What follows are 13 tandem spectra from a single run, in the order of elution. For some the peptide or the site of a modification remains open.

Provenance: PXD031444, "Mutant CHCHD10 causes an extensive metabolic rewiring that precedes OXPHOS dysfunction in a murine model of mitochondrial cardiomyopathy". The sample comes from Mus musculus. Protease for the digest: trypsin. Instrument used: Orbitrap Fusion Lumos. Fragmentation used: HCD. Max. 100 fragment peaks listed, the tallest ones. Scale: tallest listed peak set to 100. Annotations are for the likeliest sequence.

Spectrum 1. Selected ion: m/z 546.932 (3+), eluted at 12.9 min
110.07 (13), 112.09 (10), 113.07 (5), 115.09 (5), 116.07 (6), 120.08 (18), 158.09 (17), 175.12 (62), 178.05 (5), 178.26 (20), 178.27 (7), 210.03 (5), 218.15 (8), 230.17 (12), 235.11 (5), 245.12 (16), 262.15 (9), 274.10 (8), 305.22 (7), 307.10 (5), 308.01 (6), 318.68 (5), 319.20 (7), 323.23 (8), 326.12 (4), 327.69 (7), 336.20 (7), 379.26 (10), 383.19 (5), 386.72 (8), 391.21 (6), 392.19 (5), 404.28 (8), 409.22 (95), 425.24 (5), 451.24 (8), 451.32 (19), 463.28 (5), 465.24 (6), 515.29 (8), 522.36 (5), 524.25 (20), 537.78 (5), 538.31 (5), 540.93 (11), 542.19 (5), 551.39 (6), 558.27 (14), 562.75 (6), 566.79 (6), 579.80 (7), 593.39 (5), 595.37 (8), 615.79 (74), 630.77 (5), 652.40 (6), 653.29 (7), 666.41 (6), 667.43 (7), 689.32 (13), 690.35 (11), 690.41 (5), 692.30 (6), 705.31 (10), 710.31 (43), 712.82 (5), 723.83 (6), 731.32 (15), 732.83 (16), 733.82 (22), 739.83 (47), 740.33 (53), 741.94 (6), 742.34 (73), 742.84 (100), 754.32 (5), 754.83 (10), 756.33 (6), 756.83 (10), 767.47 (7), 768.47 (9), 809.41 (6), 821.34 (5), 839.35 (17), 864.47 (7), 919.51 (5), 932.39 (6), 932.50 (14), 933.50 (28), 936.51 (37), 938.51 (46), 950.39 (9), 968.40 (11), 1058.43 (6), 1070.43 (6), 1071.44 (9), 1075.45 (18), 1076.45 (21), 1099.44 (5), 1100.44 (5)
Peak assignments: 175.12: y1 +R; 262.15: y2 +S; 409.22: y3 +F; 524.25: y4 +D; 653.29: y5 +E; 710.31: y6 +G; 839.35: y7 +E; 968.40: y8 +E; 562.75: y9²⁺ +R; 515.29: b2 +(+304.21)-GH(+15.99); 336.20: b3²⁺ +R; 465.24: b5²⁺ +EE; 558.27: b7²⁺ +GE; 615.79: b8²⁺ +D; 689.32: b9²⁺ +F; 732.83: b10²⁺ +S; 158.09: y1-NH3; 245.12: y2-NH3; 391.21: y3-H2O; 392.19: y3-NH3; 692.30: y6-H2O; 821.34: y7-H2O; 950.39: y8-H2O; 630.77: y10-NH3²⁺; 327.69: b3-NH3²⁺; 723.83: b10-H2O²⁺; 540.93: precursor-H2O³⁺; 110.07: Imm-H; 112.09: Imm-R-NH3; 120.08: Imm-F; 305.22: whole tag
Candidate sequences:
1) (+304.21)-GH(+15.99)REEGEDFSR 75%
2) something else 25%
Measured neutral mass: 1637.774 Da

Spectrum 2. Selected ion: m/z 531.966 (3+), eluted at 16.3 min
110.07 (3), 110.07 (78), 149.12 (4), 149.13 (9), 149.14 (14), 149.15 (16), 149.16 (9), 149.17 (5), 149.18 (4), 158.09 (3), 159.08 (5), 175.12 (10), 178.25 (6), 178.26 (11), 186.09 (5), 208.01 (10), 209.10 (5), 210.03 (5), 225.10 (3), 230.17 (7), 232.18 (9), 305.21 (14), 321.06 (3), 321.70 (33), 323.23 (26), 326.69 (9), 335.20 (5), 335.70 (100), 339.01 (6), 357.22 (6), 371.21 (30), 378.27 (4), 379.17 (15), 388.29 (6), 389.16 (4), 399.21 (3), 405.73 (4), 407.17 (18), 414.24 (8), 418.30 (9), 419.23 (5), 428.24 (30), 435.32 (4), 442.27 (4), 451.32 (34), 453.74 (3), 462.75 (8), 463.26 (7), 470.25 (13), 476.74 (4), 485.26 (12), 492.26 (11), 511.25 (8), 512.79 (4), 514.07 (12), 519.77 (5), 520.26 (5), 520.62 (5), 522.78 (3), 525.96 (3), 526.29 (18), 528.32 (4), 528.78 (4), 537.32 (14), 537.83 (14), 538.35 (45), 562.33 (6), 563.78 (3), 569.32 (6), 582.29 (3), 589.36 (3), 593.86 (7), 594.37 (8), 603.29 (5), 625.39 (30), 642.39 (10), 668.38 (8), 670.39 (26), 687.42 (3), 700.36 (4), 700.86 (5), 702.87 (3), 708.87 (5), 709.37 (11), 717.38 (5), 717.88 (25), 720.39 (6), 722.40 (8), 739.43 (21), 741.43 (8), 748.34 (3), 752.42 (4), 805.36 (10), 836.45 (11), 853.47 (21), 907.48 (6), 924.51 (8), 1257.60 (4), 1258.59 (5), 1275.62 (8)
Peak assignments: 451.32: y1 +K(+304.21); 538.35: y2 +S; 625.39: y3 +S; 739.43: y4 +N; 853.47: y5 +N; 924.51: y6 +A; 418.30: b1 +(+304.21)-L; 670.39: b3 +DH; 335.70: b3²⁺; 741.43: b4 +A; 371.21: b4²⁺; 428.24: b5²⁺ +N; 485.26: b6²⁺ +N; 528.78: b7²⁺ +S; 722.40: y4-NH3; 836.45: y5-NH3; 907.48: y6-NH3; 522.78: y7-NH3²⁺; 326.69: b3-H2O²⁺; 419.23: b5-H2O²⁺; 476.74: b6-NH3²⁺; 519.77: b7-H2O²⁺; 642.39: a3; 525.96: precursor-H2O³⁺; 526.29: precursor-NH3³⁺; 158.09: internal AN-CO; 186.09: internal AN; 209.10: internal HA; 110.07: Imm-H; 305.21: whole tag
Candidate sequences:
1) (+304.21)-LDHANNSSK(+304.21) 99%
Calculated mass: 1592.8768 Da | Taxon: Mus musculus | Measured neutral mass: 1592.876 Da

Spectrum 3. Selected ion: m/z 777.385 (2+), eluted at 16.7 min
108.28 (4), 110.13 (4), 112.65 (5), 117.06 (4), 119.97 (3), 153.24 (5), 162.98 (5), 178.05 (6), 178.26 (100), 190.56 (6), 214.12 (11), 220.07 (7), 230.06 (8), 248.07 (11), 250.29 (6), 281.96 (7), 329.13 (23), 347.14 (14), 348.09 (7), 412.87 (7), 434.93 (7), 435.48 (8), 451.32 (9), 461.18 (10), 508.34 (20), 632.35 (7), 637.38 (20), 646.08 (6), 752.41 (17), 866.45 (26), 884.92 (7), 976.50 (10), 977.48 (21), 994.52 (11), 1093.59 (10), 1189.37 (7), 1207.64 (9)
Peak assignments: 451.32: y1 +K(+304.21); 508.34: y2 +G; 637.38: y3 +E; 752.41: y4 +D; 866.45: y5 +N; 994.52: y6 +Q; 248.07: b2 +C(+57.02)S; 347.14: b3 +V; 461.18: b4 +N; 976.50: y6-H2O; 977.48: y6-NH3; 230.06: b2-H2O; 329.13: b3-H2O; 220.07: a2; 214.12: internal VN
Candidate sequences:
1) C(+57.02)SVNVQNDEGK(+304.21) 99%
Calculated mass: 1552.7476 Da | Taxon: Mus musculus | Measured neutral mass: 1552.755 Da

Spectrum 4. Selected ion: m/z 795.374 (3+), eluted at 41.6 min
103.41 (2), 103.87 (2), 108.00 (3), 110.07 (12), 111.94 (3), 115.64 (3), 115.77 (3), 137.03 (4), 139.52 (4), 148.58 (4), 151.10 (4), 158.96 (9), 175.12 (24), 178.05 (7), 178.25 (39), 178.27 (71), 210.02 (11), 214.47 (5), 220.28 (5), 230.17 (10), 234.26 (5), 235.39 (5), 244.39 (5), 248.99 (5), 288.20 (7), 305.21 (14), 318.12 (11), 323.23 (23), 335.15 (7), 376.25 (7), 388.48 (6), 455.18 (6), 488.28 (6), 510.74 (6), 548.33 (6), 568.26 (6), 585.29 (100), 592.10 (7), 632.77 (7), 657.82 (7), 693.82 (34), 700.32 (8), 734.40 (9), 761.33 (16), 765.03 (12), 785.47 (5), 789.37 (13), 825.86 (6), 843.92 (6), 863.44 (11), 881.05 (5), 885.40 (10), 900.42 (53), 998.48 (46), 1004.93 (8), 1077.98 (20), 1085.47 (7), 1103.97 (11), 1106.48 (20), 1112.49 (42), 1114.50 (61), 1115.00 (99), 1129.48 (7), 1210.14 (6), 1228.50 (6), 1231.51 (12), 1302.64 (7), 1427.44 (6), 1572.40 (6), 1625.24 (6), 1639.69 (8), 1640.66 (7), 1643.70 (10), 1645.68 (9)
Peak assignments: 175.12: y1 +R; 335.15: y2 +C(+57.02); 585.29: y4 +LH; 700.32: y5 +D; 885.40: y8 +GGA; 998.48: y9 +L; 632.77: y11²⁺ +ED(+21.98); 761.33: y14²⁺ +VSA; 825.86: y15²⁺ +E; 1004.93: y19²⁺; 376.25: b1 +(+304.21)-A; 548.33: b3 +AT; 734.40: b5 +GE; 863.44: b6 +E; 318.12: y2-NH3; 455.18: y3-NH3; 789.37: precursor-H2O³⁺; 110.07: Imm-H; 305.21: whole tag
Candidate sequences:
1) (+304.21)-AATGEEVSAEDLGGADLHC(+57.02)R + a sodium ion in place of a proton (+21.982 Da) (site open) 90%
Taxon: Mus musculus | Measured neutral mass: 2383.100 Da

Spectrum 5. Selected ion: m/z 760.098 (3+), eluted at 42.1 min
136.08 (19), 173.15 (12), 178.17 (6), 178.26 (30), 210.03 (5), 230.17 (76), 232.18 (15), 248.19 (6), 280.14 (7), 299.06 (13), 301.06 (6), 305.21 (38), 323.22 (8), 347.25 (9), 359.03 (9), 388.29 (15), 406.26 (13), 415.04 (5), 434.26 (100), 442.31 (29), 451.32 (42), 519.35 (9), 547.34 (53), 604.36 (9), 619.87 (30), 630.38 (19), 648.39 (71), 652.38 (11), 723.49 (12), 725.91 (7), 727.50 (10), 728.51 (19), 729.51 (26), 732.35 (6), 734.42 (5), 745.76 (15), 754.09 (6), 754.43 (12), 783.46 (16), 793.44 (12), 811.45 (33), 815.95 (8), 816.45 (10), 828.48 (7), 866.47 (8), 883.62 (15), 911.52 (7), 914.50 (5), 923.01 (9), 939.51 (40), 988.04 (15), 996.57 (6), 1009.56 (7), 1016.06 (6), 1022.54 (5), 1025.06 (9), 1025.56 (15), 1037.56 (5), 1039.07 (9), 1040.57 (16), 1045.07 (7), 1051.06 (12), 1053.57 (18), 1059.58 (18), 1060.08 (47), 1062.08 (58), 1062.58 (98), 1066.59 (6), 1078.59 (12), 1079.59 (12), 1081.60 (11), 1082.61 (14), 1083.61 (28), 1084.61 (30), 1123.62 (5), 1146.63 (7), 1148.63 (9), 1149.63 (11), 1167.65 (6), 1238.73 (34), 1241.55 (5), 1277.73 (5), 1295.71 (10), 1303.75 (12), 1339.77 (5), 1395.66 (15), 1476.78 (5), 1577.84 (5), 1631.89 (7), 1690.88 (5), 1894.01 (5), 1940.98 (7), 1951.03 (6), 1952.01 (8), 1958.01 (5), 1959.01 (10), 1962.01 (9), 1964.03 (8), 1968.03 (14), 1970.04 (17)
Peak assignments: 451.32: y1 +K(+304.21); 883.62: y2 +K(+304.21); 442.31: y2²⁺; 1238.73: y5 +EED(-18.01); 619.87: y5²⁺; 1339.77: y6 +T; 734.42: y7²⁺ +Q; 815.95: y8²⁺ +Y; 866.47: y9²⁺ +T; 923.01: y10²⁺ +L; 434.26: b1 +(+304.21)-E; 547.34: b2 +L; 648.39: b3 +T; 811.45: b4 +Y; 939.51: b5 +Q; 1040.57: b6 +T; 1395.66: b9 +EED(-18.01); 725.91: y7-NH3²⁺; 630.38: b3-H2O; 793.44: b4-H2O; 1022.54: b6-H2O; 406.26: a1; 519.35: a2; 783.46: a4; 911.52: a5; 754.09: precursor-H2O³⁺; 754.43: precursor-NH3³⁺; 136.08: Imm-Y; 305.21: whole tag; 816.45: y8²⁺ iso1
Candidate sequences:
1) (+304.21)-ELTYQTEED(-18.01)K(+304.21)K(+304.21) 35%
2) (+304.21)-ELTYQTE(-18.01)EDK(+304.21)K(+304.21) 25%
3) (+304.21)-ELTYQTEE(-18.01)DK(+304.21)K(+304.21) 25%
Same sequence; the site is what is uncertain.
Taxon: Mus musculus | Measured neutral mass: 2277.272 Da

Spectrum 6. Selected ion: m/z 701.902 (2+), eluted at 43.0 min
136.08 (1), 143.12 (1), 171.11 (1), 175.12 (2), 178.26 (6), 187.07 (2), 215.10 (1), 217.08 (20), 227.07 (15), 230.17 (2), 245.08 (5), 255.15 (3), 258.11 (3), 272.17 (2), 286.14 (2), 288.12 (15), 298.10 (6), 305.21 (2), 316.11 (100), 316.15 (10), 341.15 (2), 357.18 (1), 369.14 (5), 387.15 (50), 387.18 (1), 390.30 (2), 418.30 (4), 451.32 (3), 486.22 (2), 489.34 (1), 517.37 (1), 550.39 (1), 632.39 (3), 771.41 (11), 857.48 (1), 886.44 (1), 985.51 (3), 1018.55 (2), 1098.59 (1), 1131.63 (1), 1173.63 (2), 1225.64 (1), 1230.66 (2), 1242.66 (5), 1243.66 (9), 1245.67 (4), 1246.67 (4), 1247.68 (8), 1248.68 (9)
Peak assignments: 175.12: y1 +R; 272.17: y2 +P; 771.41: y8; 886.44: y9 +D; 985.51: y10 +V; 418.30: b1 +(+304.21)-L; 517.37: b2 +V; 632.39: b3 +D; 1018.55: b8; 1131.63: b9 +L; 255.15: y2-NH3; 390.30: a1; 305.21: whole tag
Candidate sequences:
1) (+304.21)-LVDSGGANLPR 85%
2) something else 15%
Calculated mass: 1401.7901 Da | Taxon: Mus musculus | Measured neutral mass: 1401.789 Da

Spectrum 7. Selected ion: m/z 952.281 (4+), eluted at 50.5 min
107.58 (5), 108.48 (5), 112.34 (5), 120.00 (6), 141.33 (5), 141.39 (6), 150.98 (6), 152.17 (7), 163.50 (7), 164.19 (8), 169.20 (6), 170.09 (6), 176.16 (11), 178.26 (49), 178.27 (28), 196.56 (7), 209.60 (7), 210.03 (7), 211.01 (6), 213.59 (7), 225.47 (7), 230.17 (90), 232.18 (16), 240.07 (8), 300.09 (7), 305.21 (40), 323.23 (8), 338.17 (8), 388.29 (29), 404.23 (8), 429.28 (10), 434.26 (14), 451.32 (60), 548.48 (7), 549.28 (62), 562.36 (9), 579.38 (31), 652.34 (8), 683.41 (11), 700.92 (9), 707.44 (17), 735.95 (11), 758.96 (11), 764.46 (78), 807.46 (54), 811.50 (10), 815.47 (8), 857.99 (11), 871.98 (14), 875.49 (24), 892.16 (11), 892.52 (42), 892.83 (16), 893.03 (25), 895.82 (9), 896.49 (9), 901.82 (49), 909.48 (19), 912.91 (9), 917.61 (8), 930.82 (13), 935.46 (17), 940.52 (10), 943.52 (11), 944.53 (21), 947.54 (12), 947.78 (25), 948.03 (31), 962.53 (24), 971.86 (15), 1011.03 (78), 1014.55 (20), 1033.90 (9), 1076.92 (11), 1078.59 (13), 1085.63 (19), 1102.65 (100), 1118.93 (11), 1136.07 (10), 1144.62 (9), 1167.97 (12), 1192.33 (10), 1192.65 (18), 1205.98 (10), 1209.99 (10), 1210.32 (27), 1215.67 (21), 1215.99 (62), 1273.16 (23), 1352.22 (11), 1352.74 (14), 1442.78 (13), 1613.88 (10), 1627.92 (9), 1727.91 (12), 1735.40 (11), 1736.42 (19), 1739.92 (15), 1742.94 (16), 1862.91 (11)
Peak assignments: 451.32: y1 +K(+304.21); 579.38: y2 +Q; 707.44: y3 +Q; 764.46: y4 +G; 892.52: y5 +Q; 1102.65: y7 +PI; 811.50: y9²⁺ +SK(+304.21); 893.03: y10²⁺ +Y; 434.26: b1 +(+304.21)-E; 549.28: b2 +D; 807.46: b8²⁺; 1742.94: b9 +E; 871.98: b9²⁺; 1011.03: b11²⁺ +YD; 1136.07: b13²⁺ +YS; 1352.22: b14²⁺ +K(+304.21); 901.82: b14³⁺; 971.86: b16³⁺ +PI; 1014.55: b17³⁺ +Q; 1118.93: b20³⁺ +GQQ; 562.36: y2-NH3; 875.49: y5-NH3; 1085.63: y7-NH3; 947.54: precursor-H2O⁴⁺; 947.78: precursor-NH3⁴⁺; 652.34: internal PIQGQQ; 683.41: internal YSK(+304.21); 305.21: whole tag; 948.03: precursor-NH3⁴⁺ iso1
Candidate sequences:
1) (+304.21)-EDYK(+304.21)VRVDEYDYSK(+304.21)PIQGQQK(+304.21) as its M+1 isotope 99%
Calculated mass: 3804.0840 Da | Taxon: Mus musculus | Measured neutral mass: 3805.095 Da (M+1 peak)

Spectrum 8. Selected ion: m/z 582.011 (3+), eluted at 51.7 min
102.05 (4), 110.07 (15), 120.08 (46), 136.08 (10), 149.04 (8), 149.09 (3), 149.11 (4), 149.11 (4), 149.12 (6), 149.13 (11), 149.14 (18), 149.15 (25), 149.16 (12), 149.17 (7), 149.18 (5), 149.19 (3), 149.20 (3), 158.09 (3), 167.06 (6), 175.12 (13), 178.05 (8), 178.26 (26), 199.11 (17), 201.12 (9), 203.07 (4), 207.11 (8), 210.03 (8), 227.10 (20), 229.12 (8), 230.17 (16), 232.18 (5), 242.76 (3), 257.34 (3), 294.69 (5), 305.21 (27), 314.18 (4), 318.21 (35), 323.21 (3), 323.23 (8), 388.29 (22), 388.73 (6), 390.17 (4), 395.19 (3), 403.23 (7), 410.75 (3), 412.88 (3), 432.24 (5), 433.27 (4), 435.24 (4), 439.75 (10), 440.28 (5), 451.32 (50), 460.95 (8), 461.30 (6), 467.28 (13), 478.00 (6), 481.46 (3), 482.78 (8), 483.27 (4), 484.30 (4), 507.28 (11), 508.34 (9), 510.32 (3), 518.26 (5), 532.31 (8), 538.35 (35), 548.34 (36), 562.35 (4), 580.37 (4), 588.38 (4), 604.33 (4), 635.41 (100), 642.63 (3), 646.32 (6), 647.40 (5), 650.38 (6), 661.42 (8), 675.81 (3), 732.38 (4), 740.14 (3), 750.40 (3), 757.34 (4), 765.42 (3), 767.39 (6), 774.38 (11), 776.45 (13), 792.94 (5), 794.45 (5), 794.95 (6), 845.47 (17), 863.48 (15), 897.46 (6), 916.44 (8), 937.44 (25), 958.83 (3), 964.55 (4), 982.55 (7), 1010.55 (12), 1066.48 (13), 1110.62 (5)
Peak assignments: 451.32: y1 +K(+304.21); 538.35: y2 +S; 635.41: y3 +P; 318.21: y3²⁺; 548.34: b2 +K(+304.21)D; 661.42: b3 +I; 776.45: b4 +D; 388.73: b4²⁺; 863.48: b5 +S; 432.24: b5²⁺; 1010.55: b6 +F; 845.47: b5-H2O; 982.55: a6; 120.08: Imm-F; 305.21: whole tag
Candidate sequences:
1) K(+304.21)DIDSFVPSK(+304.21) 95%
Calculated mass: 1743.0064 Da | Taxon: Mus musculus | Measured neutral mass: 1743.011 Da

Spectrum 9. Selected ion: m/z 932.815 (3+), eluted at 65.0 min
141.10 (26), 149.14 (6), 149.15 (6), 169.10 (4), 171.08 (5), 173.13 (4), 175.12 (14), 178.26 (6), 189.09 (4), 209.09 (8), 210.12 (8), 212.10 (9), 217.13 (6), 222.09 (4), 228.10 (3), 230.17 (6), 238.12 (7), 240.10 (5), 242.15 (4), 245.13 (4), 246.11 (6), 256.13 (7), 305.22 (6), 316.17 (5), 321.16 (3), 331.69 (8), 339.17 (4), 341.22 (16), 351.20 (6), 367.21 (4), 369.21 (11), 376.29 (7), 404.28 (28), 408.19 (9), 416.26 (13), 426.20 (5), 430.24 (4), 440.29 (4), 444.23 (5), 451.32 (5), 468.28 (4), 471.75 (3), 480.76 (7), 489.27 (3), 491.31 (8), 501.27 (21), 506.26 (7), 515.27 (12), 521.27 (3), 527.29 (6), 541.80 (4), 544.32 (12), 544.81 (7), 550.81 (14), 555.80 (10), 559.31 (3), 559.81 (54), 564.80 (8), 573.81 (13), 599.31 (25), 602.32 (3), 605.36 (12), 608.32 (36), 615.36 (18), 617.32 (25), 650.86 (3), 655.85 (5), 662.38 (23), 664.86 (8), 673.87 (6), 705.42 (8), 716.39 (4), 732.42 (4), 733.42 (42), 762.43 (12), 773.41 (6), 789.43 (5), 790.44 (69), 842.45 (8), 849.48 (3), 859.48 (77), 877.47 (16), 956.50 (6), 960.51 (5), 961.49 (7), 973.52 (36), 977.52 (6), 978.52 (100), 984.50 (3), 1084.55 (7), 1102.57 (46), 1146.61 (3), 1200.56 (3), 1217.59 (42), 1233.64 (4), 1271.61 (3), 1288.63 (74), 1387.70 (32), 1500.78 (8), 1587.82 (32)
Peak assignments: 175.12: y1 +R; 416.26: y4 +GAL; 544.32: y5 +Q; 615.36: y6 +A; 762.43: y7 +F; 859.48: y8 +P; 430.24: y8²⁺; 973.52: y9 +N; 1102.57: y10 +E; 1217.59: y11 +D; 1288.63: y12 +A; 1387.70: y13 +V; 1500.78: y14 +L; 1587.82: y15 +S; 404.28: b1 +(+304.21)-V; 491.31: b2 +S; 605.36: b3 +N; 662.38: b4 +G; 733.42: b5 +A; 790.44: b6 +G; 978.52: b8 +TS; 527.29: y5-NH3; 842.45: y8-NH3; 956.50: y9-NH3; 1084.55: y10-H2O; 1200.56: y11-NH3; 1271.61: y12-NH3; 716.39: b5-NH3; 773.41: b6-NH3; 960.51: b8-H2O; 961.49: b8-NH3; 376.29: a1; 705.42: a5; 171.08: internal TS-H2O; 189.09: internal TS; 212.10: internal NP; 217.13: internal PF-CO; 228.10: internal GTS-H2O; 242.15: internal GAL; 245.13: internal PF; 246.11: internal GTS; 316.17: internal PFA; 444.23: internal PFAQ; 305.22: whole tag
Candidate sequences:
1) (+304.21)-VSNGAGTSMVSLVADENPFAQGALR as its M+1 isotope 45%
2) (+304.21)-VSNGAGTMSVSLVADENPFAQGALR as its M+1 isotope 30%
3) something else 25%
The peaks leave doubt about the order of one residue pair.
Measured neutral mass: 2795.423 Da (M+1 peak)

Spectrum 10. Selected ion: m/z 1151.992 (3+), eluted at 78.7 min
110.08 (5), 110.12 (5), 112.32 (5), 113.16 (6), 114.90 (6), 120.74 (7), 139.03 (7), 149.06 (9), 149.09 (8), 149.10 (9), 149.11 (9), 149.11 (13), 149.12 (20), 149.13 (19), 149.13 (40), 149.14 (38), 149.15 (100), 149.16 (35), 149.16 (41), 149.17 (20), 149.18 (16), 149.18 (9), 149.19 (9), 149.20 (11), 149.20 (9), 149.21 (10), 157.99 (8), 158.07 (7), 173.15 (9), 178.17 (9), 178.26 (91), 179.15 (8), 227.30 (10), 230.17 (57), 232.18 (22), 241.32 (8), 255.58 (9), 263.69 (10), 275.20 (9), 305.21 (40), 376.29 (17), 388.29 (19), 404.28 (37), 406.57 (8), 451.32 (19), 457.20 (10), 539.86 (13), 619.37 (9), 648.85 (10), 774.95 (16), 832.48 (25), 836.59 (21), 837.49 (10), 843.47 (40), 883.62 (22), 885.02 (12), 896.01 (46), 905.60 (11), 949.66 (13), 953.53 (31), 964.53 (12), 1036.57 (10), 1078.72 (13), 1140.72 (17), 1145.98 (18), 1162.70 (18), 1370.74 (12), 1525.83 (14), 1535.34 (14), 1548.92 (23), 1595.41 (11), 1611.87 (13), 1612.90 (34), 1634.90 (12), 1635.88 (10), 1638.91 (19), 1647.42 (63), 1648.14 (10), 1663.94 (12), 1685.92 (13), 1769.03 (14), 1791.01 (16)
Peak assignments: 451.32: y1 +K(+304.21); 883.62: y2 +K(+304.21); 1140.72: y4 +QE; 1791.01: y10; 896.01: y10²⁺; 953.53: y11²⁺ +D; 1525.83: y18²⁺; 404.28: b1 +(+304.21)-V; 836.59: b2 +K(+304.21); 949.66: b3 +L; 1078.72: b4 +E; 539.86: b4²⁺; 1548.92: b8; 774.95: b8²⁺; 1663.94: b9 +D; 832.48: b9²⁺; 964.53: b11²⁺ +LE(+21.98); 1036.57: b13²⁺ +GS; 376.29: a1; 1145.98: precursor-H2O³⁺; 305.21: whole tag
Candidate sequences:
1) (+304.21)-VK(+304.21)LEQQVDDLEGSLEQEK(+304.21)K(+304.21) + a sodium ion in place of a proton (+21.982 Da) (site open) 90%
Measured neutral mass: 3452.954 Da

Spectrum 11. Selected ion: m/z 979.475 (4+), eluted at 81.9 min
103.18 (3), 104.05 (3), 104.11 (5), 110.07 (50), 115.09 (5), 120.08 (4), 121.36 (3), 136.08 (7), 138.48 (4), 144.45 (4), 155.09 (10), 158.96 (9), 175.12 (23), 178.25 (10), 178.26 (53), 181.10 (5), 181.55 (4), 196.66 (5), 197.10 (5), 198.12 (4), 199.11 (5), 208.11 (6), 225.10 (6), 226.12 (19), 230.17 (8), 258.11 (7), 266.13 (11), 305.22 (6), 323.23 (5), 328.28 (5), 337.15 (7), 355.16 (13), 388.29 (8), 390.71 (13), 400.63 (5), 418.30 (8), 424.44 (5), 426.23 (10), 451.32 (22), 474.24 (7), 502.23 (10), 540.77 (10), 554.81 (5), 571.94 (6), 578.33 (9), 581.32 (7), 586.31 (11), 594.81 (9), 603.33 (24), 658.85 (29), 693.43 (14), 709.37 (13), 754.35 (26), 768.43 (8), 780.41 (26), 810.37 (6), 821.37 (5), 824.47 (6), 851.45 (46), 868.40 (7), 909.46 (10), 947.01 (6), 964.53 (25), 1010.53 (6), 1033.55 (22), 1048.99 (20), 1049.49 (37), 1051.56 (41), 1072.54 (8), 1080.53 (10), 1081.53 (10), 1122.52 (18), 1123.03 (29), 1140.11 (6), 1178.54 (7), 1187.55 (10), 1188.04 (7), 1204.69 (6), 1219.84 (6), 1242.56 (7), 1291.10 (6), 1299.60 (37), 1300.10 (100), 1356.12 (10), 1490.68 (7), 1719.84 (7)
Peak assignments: 175.12: y1 +R; 1080.53: y8; 540.77: y8²⁺; 754.35: y12²⁺; 868.40: y14²⁺ +VE; 1048.99: y17²⁺ +PTY; 1122.52: y18²⁺ +F; 1299.60: y21²⁺ +PQE; 418.30: b1 +(+304.21)-L; 578.33: b2 +C(+57.02); 709.37: b3 +M; 780.41: b4 +A; 851.45: b5 +A; 964.53: b6 +L; 1051.56: b7 +S; 594.81: b8²⁺ +H; 658.85: b9²⁺ +Q; 909.46: b13²⁺; 821.37: y6-NH3; 1178.54: y9-NH3; 1490.68: y12-NH3; 810.37: y13-NH3²⁺; 1242.56: y20-NH3²⁺; 1291.10: y21-NH3²⁺; 1033.55: b7-H2O; 1081.53: b16-NH3²⁺; 181.10: internal PT-H2O; 197.10: internal SH-CO; 198.12: internal QP-CO; 199.11: internal PT; 225.10: internal SH; 226.12: internal QP; 258.11: internal QE; 266.13: internal HQ; 337.15: internal PQE-H2O; 355.16: internal PQE; 502.23: internal PQEF; 104.05: Imm-M; 110.07: Imm-H; 120.08: Imm-F; 136.08: Imm-Y; 305.22: whole tag; 1049.49: y17²⁺ iso1; 1123.03: y18²⁺ iso1; 1300.10: y21²⁺ iso1
Candidate sequences:
1) (+304.21)-LC(+57.02)MAALSHQPQEFPTYVEPTNDEIC(+57.02)EAFRR as its M+1 isotope 99%
Calculated mass: 3912.8558 Da | Taxon: Mus musculus | Measured neutral mass: 3913.871 Da (M+1 peak)

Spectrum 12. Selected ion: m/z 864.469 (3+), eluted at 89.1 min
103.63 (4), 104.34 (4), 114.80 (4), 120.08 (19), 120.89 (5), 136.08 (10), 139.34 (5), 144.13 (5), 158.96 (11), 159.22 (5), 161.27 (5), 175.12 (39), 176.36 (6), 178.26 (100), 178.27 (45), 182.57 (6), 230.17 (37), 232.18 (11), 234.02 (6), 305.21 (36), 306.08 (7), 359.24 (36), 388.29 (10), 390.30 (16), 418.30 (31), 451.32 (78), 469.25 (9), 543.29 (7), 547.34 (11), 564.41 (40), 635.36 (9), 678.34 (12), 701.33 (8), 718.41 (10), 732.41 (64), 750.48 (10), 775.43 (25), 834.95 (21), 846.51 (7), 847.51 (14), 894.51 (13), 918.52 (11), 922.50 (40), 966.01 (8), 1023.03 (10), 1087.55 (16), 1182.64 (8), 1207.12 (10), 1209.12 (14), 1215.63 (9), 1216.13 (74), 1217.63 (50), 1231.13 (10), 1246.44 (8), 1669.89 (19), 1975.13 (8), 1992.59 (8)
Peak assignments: 175.12: y1 +R; 359.24: y3 +AI; 732.41: y6 +LME; 834.95: y11²⁺; 418.30: b1 +(+304.21)-L; 547.34: b2 +E; 718.41: b4 +NG; 775.43: b5 +G; 922.50: b6 +F; 390.30: a1; 894.51: a6; 120.08: Imm-F; 136.08: Imm-Y; 305.21: whole tag
Candidate sequences:
1) (+304.21)-LENGGFPYEK(+304.21)DLMEAIR as its M+1 isotope 99%
Calculated mass: 2589.3758 Da | Taxon: Mus musculus | Measured neutral mass: 2590.385 Da (M+1 peak)

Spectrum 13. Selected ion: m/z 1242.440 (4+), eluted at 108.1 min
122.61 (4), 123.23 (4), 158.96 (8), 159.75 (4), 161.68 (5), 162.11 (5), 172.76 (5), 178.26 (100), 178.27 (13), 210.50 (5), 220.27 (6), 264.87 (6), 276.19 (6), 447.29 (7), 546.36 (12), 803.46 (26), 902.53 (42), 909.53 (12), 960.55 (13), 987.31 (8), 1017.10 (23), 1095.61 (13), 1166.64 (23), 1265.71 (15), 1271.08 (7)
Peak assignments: 909.53: y8; 1095.61: y9 +W; 1166.64: y10 +A; 1265.71: y11 +V; 447.29: b2 +(+304.21)-AA; 546.36: b3 +V; 803.46: b5 +EQ; 902.53: b6 +V; 960.55: b12²⁺; 1017.10: b13²⁺ +I
Candidate sequences:
1) (+304.21)-AAVEQVPVEPYK(+304.21)IPLSQAEVIQEGSDVTLVAWGTQVHVIR as its M+2 isotope 40%
2) (+304.21)-AAVEQVPVEPYK(+304.21)IPLSQ(+0.98)AEVIQEGSDVTLVAWGTQVHVIR as its M+1 isotope 25%
3) (+304.21)-AAVEQVPVEPYK(+304.21)IPLSQAEVIQ(+0.98)EGSDVTLVAWGTQVHVIR as its M+1 isotope 25%
Either deamidation, or the instrument picked a heavier isotope.
Taxon: Mus musculus | Measured neutral mass: 4965.731 Da (M+2 peak)